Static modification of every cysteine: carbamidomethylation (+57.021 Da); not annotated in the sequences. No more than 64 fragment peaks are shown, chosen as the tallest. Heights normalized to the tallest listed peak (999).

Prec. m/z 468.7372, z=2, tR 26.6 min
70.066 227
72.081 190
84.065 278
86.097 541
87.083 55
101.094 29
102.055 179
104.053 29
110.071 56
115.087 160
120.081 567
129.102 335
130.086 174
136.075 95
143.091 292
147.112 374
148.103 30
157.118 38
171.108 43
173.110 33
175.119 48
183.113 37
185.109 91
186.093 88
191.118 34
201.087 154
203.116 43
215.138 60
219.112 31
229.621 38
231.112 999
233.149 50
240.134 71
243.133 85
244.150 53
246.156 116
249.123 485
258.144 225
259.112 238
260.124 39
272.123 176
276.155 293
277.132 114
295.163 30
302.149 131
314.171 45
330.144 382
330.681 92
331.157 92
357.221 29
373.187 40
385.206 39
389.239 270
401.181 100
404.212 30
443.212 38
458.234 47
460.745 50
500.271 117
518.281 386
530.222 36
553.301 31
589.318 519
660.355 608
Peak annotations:
147.112,y1
276.155,y2
389.239,y3
518.281,y4
589.318,y5
295.163,y5^2+
660.355,y6
330.681,y6^2+
404.212,y7^2+
129.102,y1-H2O
130.086,y1-NH3
258.144,y2-H2O
500.271,y4-H2O
330.144,b3-H2O
401.181,b4-H2O
530.222,b5-H2O
102.055,a1
249.123,a2
191.118,int FA-CO
201.087,int AE
215.138,int EI-CO
219.112,int FA
243.133,int EI
272.123,int AAE
314.171,int AEI
385.206,int AAEI
443.212,int AEIE
86.097,L/I immonium
120.081,F immonium
Likeliest peptide: EFAAEIEK
Certainty: 0.99
Next best: nothing close
Mods: none
Chemical formula: C42H65N9O15
Calculated mass: 935.4600 Da
Precursor error: -0.2 ppm
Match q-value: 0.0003
Precursor neutral mass: 935.460 Da

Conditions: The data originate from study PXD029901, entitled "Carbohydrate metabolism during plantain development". This sample is of Musa AAB Group origin. Fruit pulp proteomes of two plantain banana cultivars were followed from bunch emergence to maturity to study starch and sugar synthesis and breakdown. Five plants per cultivar were sampled repeatedly, one fruit per plant, at successive weeks after bunch emergence (6 to 12 weeks analysed by proteomics), combined with metabolite quantification and flux modelling. Digest: trypsin. These spectra were measured on Q Exactive.